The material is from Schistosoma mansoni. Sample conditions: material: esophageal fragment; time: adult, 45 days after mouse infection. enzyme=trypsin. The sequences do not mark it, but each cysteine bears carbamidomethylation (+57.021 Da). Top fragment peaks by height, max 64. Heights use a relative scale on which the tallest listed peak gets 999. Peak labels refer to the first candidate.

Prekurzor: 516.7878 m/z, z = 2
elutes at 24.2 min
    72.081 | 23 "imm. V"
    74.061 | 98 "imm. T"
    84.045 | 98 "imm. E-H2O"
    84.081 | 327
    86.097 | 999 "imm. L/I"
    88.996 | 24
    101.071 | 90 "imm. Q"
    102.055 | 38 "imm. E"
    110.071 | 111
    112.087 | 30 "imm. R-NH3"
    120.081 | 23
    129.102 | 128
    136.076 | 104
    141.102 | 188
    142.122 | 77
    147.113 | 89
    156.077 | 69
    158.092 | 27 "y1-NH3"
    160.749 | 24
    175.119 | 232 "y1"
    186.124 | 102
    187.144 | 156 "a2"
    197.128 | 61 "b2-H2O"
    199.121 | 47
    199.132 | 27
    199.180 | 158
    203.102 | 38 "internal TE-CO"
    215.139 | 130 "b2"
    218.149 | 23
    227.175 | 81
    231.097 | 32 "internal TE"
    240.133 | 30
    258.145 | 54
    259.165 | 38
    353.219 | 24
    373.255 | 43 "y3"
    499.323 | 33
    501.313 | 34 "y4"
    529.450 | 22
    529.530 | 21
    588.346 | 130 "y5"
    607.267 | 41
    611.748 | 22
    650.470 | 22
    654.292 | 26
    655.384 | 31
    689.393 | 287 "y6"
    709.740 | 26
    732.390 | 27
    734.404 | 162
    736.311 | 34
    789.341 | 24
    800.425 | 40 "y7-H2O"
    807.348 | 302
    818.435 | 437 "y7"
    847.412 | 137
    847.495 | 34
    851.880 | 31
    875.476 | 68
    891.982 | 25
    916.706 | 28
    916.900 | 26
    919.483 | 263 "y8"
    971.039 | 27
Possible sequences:
#1 ITETSQVVR: 99%
PTMs: none
Elemental formula: C43H77N13O16
Calculated monoisotopic mass: 1031.5611 Da
Measured neutral mass: 1031.561 Da